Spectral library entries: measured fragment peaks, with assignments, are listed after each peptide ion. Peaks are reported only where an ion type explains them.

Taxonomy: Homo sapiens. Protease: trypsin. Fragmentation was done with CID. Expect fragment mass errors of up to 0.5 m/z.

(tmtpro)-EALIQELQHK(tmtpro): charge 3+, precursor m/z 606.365
294.8[40] <y2^2> / 451.5[100] <y1> / 452.5[9] <y1 M+1> / 470.9[12] <y5-H2O^2> / 495.0[35] <b6^2>
505.4[7] <b2> / 535.0[7] <y6-H2O^2> / 551.7[15] <b7^2> / 570.6[13] <y2-H2O> / 588.5[94] <y2>
589.5[16] <y2 M+1> / 618.5[52] <b3> / 619.5[7] <b3 M+1> / 683.9[43] <b9^2> / 692.9[27] <y9^2>
698.6[14] <y3-H2O> / 699.5[19] <y3-NH3> / 716.5[16] <y3> / 731.6[52] <b4> / 732.5[6] <b4 M+1>
811.6[7] <y4-H2O> / 859.7[14] <b5> / 988.7[32] <b6> / 1101.8[9] <b7> / 1229.9[17] <b8>
Chance of being right: 99%

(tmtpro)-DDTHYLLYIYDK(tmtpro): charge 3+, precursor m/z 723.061
387.4[5] <b4^2> / 451.3[23] <y1> / 452.4[4] <y1 M+1> / 469.0[18] <b5^2> / 525.2[28] <b6^2>
535.3[6] <b2> / 536.4[2] <b2 M+1> / 548.4[3] <y2-H2O> / 566.4[35] <y2> / 567.6[9] <y2 M+1>
582.1[100] <b7^2> / 663.4[80] <b8^2> / 729.5[23] <y3> / 730.5[10] <y3 M+1> / 801.7[28] <b10^2>
842.6[24] <y4> / 843.7[8] <y4 M+1> / 859.3[24] <b11^2> / 936.5[2] <b5> / 1005.7[16] <y5>
1006.7[9] <y5 M+1> / 1118.8[5] <y6> / 1119.8[3] <y6 M+1>
Chance of being right: 99%

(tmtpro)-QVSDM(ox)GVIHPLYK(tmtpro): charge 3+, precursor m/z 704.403
307.8[5] <y2^2> / 412.9[56] <y4^2> / 451.3[6] <y1> / 469.5[100] <b6^2> / 587.7[25] <y7^2>
614.6[4] <y2> / 616.0[11] <y8^2> / 644.6[10] <b9^2> / 689.8[14] <y9^2> / 692.9[10] <b10^2>
734.5[12] <b4> / 824.7[10] <y4> / 825.6[3] <y4 M+1> / 863.6[13] <b5-H2O> / 864.4[15] <b5-NH3>
1287.9[4] <b9>
Chance of being right: 95%